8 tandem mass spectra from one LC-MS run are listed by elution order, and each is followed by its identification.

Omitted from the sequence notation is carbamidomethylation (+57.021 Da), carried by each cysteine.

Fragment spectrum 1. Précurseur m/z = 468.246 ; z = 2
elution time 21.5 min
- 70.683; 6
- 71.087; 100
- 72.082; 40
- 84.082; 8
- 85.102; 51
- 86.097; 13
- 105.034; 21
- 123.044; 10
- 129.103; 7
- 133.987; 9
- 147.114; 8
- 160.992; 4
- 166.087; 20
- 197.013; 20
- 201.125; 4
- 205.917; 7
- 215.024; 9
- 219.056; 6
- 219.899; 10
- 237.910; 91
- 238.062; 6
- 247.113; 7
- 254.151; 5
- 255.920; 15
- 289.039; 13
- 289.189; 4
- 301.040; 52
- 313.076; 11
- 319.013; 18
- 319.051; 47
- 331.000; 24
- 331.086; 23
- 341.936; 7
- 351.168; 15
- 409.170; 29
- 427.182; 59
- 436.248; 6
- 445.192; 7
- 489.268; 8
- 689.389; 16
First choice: VM[+15.9949]TVAEAAK (probable, 90%)
PTMs: oxidation on M2; Intensity explained: 13%; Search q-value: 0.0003; Stretches of unproven order: V1-M2, T3-V4, A5-E6
Annotation: 72.082 [V immonium], 84.082 [K-NH3 immonium], 129.103 [y1-H2O], 147.114 [y1], 201.125 [y2-NH3], 247.113 [b2], 289.189 [y3], 436.248 [prec-CH4SO 2+], 489.268 [y5], 689.389 [y7]

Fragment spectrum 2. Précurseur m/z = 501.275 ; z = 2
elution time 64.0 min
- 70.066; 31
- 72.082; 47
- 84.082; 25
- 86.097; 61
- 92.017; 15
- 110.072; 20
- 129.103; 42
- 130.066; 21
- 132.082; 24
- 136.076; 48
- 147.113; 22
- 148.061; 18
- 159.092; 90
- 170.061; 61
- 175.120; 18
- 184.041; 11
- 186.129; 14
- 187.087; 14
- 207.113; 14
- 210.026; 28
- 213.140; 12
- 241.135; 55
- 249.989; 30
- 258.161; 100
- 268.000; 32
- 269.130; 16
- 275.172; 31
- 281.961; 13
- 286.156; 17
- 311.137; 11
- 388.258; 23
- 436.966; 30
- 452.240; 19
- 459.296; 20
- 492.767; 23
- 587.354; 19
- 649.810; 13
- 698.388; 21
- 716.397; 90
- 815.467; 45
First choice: WVEQALGAK (confident, 99%)
PTMs: none; Intensity explained: 54%; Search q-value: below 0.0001; Stretches of unproven order: G7-A8
Annotation: 72.082 [V immonium], 84.082 [K-NH3 immonium], 86.097 [L/I immonium], 129.103 [y1-H2O], 147.113 [y1], 159.092 [W immonium], 258.161 [a2], 275.172 [y3], 286.156 [b2], 388.258 [y4], 459.296 [y5], 492.767 [prec-NH3 2+], 587.354 [y6], 698.388 [y7-H2O], 716.397 [y7], 815.467 [y8]

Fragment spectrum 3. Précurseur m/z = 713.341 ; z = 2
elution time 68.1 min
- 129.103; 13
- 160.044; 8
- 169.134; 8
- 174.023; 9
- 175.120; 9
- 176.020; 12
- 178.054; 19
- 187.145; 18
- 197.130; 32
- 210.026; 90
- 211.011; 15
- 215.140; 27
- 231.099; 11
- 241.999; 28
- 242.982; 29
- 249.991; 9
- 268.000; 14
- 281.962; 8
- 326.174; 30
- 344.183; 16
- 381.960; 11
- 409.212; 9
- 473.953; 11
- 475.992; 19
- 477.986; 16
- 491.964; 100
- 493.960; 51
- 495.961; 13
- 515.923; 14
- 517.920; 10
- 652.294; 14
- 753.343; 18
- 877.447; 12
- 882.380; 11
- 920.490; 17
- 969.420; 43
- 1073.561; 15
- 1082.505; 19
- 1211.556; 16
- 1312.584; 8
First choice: ITEISETGGEFDK (confident, 99%)
PTMs: none; Intensity explained: 33%; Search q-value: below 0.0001; Stretches of unproven order: G8-E10, F11-K13
Annotation: 129.103 [y1-H2O], 187.145 [a2], 197.130 [b2-H2O], 215.140 [b2], 326.174 [b3-H2O], 344.183 [b3], 409.212 [y3], 652.294 [y6], 753.343 [y7], 882.380 [y8], 969.420 [y9], 1082.505 [y10], 1211.556 [y11], 1312.584 [y12]

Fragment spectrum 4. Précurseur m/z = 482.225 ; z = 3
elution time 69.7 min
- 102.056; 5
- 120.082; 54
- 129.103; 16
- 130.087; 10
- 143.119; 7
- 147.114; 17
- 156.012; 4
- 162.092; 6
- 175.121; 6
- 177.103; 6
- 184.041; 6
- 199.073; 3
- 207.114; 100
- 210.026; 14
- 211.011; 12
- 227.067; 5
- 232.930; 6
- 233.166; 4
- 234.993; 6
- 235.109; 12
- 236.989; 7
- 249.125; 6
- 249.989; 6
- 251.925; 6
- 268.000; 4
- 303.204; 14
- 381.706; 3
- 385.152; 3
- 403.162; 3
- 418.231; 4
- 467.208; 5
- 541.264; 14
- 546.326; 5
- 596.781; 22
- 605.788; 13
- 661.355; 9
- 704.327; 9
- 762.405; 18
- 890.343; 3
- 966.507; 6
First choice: SFEDGFTDKDGVK (confident, 99%)
PTMs: none; Intensity explained: 71%; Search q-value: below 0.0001; Stretches of unproven order: S1-F2, D4-F6, G11-V12
Annotation: 102.056 [E immonium], 120.082 [F immonium], 129.103 [y1-H2O], 130.087 [y1-NH3], 147.114 [y1], 207.114 [a2], 235.109 [b2], 249.125 [internal-FT], 303.204 [y3], 381.706 [y7 2+], 418.231 [y4], 541.264 [y10 2+], 546.326 [y5], 596.781 [y11-H2O 2+], 605.788 [y11 2+], 661.355 [y6], 762.405 [y7]

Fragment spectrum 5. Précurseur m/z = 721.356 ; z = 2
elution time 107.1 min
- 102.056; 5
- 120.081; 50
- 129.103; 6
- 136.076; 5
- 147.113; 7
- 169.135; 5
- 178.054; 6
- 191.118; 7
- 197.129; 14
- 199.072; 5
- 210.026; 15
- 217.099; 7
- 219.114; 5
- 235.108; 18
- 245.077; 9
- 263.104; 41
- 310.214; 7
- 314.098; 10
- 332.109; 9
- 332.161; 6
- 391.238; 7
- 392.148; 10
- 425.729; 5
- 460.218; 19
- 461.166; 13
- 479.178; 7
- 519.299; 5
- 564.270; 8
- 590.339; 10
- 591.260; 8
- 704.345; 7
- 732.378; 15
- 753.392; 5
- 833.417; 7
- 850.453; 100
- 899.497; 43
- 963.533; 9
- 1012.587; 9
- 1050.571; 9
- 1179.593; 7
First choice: FDESLPYAQMLK (confident, 99%)
PTMs: none; Intensity explained: 73%; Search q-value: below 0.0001; Stretches of unproven order: F1-D2, M10-L11
Annotation: 102.056 [E immonium], 120.081 [F immonium], 129.103 [y1-H2O], 136.076 [Y immonium], 147.113 [y1], 235.108 [a2], 245.077 [internal-DE], 263.104 [b2], 314.098 [internal-DES-H2O], 332.109 [internal-DES], 332.161 [internal-PYA], 391.238 [y3], 392.148 [b3], 425.729 [y7 2+], 460.218 [internal-PYAQ], 461.166 [b4-H2O], 479.178 [b4], 519.299 [y4], 590.339 [y5], 591.260 [internal-PYAQM], 704.345 [internal-PYAQML], 753.392 [y6], 833.417 [y7-NH3], 850.453 [y7], 963.533 [y8], 1050.571 [y9], 1179.593 [y10]

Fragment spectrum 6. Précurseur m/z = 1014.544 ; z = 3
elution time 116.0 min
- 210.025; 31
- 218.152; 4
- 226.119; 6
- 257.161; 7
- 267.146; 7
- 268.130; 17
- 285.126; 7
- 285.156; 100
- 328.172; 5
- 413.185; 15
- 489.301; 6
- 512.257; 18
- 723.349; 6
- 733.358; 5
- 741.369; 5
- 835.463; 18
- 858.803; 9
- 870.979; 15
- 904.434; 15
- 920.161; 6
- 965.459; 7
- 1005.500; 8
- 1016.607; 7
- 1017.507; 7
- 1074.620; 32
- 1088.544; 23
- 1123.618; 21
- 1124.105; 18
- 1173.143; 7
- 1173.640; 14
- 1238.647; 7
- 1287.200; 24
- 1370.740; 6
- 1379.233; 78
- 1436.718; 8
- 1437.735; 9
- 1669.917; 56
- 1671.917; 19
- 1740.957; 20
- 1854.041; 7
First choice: NAVPSPMVGTAYLAPSPDAKPFIEVGSVVK (probable, 90%)
PTMs: none; Intensity explained: 69%; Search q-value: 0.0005; Stretches of unproven order: N1-V3, P4-S5, P6-M7, G9-Y12, P15-K20, P21-V25, G26-K30
Annotation: 257.161 [a3], 267.146 [b3-H2O], 268.130 [b3-NH3], 285.156 [b3], 328.172 [internal-PMV], 413.185 [internal-PSPM], 489.301 [y5], 512.257 [internal-PSPMV], 835.463 [y16 2+], 870.979 [y17 2+], 1074.620 [y10], 1123.618 [y22 2+], 1173.143 [y23 2+], 1173.640 [y23 2+ isotope], 1287.200 [y25 2+], 1379.233 [y27 2+], 1669.917 [y16], 1740.957 [y17], 1854.041 [y18]

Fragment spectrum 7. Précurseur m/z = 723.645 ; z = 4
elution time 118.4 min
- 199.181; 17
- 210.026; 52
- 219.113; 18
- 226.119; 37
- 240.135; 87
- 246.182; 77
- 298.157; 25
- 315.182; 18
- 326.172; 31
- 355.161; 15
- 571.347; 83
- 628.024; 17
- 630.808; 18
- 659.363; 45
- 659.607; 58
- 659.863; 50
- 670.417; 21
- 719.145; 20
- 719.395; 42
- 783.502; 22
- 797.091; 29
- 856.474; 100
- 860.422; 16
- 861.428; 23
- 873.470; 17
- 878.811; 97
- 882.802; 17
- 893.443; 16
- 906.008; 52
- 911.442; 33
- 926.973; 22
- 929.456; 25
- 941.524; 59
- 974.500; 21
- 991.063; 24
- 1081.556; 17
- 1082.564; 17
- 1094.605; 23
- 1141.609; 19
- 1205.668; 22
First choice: EKPQEGEIVAVGSGARDEAGKLVPLDVK (probable, 90%)
PTMs: none; Intensity explained: 64%; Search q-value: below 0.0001; Stretches of unproven order: E1-K2, P3-I8, G12-K21, P24-D26, V27-K28
Annotation: 226.119 [internal-PQ], 240.135 [b2-H2O], 246.182 [y2], 326.172 [internal-PLD], 355.161 [internal-PQE], 571.347 [y5], 628.024 [y19 3+], 659.363 [y26 4+], 670.417 [y6], 719.145 [prec-H2O 4+], 719.395 [prec-NH3 4+], 783.502 [y7], 856.474 [y17 2+], 878.811 [y26 3+], 882.802 [b26 3+], 893.443 [b8-H2O], 906.008 [y18 2+], 941.524 [y19 2+], 991.063 [y20 2+], 1081.556 [b10], 1082.564 [b10 isotope]

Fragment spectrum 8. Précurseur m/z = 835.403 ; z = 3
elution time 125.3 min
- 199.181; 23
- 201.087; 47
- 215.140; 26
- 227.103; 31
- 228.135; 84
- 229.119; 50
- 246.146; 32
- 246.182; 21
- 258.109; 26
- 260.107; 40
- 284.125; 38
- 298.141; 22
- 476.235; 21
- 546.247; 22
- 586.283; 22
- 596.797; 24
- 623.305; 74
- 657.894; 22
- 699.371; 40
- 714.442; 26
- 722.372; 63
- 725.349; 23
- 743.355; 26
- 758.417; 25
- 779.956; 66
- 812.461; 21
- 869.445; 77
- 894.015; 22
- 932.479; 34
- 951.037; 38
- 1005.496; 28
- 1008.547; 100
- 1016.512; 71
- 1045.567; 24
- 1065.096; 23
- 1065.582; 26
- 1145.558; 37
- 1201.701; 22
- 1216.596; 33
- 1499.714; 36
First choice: AEGIGDTVYVGPEAEFFVFDDVK (confident, 99%)
PTMs: none; Intensity explained: 49%; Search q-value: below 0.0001; Stretches of unproven order: A1-E2, I4-V8, Y9-V10, G11-E13, V22-K23
Annotation: 201.087 [b2], 228.135 [internal-GIG], 246.182 [y2], 258.109 [b3], 284.125 [internal-GPE], 298.141 [internal-PEA], 476.235 [y4], 623.305 [y5], 722.372 [y6], 725.349 [b8-H2O], 743.355 [b8], 869.445 [y7], 1005.496 [b10], 1016.512 [y8], 1145.558 [y9], 1216.596 [y10], 1499.714 [y13]

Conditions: Digestion: trypsin. MS instrument: Q Exactive.